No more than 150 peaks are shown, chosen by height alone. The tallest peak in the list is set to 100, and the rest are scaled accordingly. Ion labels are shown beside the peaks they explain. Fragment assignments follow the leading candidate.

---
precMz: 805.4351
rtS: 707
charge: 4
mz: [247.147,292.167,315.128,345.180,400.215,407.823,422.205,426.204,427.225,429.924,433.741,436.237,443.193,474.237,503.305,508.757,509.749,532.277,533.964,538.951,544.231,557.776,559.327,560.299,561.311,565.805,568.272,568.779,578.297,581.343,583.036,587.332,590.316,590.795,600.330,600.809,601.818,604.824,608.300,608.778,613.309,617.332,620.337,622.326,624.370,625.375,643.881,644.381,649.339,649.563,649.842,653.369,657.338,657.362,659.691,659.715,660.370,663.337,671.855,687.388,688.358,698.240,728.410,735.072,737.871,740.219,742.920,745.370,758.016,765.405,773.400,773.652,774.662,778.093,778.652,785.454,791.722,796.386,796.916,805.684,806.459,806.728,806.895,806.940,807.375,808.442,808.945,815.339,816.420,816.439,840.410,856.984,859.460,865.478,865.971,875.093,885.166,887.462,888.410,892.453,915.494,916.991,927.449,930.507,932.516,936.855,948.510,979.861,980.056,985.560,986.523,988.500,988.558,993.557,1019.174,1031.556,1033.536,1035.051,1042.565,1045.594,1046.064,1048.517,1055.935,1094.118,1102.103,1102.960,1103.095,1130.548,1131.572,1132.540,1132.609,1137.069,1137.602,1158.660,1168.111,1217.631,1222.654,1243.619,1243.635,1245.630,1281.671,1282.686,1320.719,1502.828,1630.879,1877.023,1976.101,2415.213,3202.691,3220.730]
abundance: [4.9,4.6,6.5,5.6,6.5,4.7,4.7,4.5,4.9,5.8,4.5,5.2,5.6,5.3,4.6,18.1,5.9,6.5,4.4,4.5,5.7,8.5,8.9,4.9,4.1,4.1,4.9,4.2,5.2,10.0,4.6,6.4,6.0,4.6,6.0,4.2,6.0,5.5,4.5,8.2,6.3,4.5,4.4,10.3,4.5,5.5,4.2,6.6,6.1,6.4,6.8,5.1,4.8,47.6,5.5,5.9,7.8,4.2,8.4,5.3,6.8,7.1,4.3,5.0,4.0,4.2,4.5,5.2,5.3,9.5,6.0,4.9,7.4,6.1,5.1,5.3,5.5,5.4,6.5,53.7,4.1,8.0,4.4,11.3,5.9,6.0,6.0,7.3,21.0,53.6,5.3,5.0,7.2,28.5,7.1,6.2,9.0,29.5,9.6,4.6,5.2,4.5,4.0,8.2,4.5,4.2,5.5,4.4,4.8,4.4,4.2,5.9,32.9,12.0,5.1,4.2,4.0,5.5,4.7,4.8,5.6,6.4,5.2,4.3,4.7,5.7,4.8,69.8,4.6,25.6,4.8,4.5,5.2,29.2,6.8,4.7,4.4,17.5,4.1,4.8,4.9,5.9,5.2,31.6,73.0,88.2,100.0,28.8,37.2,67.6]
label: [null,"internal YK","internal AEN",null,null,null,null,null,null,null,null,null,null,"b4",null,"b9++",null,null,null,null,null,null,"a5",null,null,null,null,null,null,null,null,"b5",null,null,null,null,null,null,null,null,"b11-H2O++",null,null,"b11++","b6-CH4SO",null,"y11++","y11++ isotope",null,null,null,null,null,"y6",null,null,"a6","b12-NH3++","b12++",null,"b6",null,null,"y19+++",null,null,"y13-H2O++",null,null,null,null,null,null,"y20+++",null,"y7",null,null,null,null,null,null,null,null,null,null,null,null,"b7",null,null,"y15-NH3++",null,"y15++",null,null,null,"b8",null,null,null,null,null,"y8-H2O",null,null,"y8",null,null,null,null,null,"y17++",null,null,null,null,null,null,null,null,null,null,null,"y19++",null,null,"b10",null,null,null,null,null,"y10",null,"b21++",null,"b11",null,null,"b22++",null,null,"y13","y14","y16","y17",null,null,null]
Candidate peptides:
1. KPM(ox)TITQAENIVFVQTDKPIYKPGQTVR (99%)
Modifications: oxidation on M3; Mass error: -1.7 ppm; Share of listed intensity explained: 46%; Backbone bonds with an ion: 17 of 27; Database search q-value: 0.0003; Order not fixed by the main ion series: K1-T4, T16-D17, P19-I20, P23-R28

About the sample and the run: The enzyme used for digestion was trypsin.